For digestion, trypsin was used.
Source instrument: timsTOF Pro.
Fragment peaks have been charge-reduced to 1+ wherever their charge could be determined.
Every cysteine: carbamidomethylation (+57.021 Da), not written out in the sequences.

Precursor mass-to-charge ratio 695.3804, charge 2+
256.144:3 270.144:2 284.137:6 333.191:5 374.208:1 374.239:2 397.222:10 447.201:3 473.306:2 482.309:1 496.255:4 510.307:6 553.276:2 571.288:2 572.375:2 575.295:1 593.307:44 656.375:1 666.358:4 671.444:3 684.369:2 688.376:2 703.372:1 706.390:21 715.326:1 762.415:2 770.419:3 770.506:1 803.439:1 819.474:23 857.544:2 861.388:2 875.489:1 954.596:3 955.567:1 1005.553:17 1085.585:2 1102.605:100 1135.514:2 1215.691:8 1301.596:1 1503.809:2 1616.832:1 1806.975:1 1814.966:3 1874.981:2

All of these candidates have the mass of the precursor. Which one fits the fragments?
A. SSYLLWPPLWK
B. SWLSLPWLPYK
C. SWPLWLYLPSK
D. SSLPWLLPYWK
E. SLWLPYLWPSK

D, sequence SSLPWLLPYWK.

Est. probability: 0.99
Annotation:
  256.144 int PW-28
  270.144 b3-18
  284.137 int PW
  333.191 y2
  374.208 int LPY
  397.222 int LPW
  447.201 int PYW
  496.255 y3
  510.307 int LPWL
  553.276 b5-18
  571.288 b5
  575.295 y4-18
  593.307 y4
  656.375 a6
  666.358 b6-18
  684.369 b6
  706.390 y5
  770.419 int PWLLPY
  819.474 y6
  1005.553 y7
  1085.585 y8-17
  1102.605 y8
  1215.691 y9